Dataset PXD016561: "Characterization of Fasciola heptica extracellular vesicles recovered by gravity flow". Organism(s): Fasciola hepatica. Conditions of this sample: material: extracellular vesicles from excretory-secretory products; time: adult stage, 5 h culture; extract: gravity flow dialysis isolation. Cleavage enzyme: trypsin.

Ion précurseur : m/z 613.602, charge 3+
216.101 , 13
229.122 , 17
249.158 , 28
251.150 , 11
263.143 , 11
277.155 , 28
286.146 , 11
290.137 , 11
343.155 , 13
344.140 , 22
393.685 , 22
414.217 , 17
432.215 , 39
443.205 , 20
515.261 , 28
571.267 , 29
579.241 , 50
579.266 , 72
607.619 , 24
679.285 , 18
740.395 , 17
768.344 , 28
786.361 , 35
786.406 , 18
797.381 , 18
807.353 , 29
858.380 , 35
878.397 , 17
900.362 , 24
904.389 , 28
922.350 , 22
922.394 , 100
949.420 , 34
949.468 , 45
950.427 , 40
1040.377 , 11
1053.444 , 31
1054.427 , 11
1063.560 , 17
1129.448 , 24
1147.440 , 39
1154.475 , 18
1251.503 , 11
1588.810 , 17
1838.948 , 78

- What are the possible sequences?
  IDDVQNTMDDIM(ox)EQR 0.99

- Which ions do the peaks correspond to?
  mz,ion
432.22,y3
579.27,y4
290.14,y4 2+
807.35,y6
922.39,y7
1053.44,y8
1154.48,y9
229.12,b2
344.14,b3
443.21,b4
571.27,b5
786.36,b7
1147.44,b10
286.15,y2-NH3
414.22,y3-H2O
904.39,y7-H2O
1251.50,y10-NH3
768.34,b7-H2O
900.36,b8-NH3
1129.45,b10-H2O

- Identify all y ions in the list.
  y3, y4, y6, y7, y8 and y9.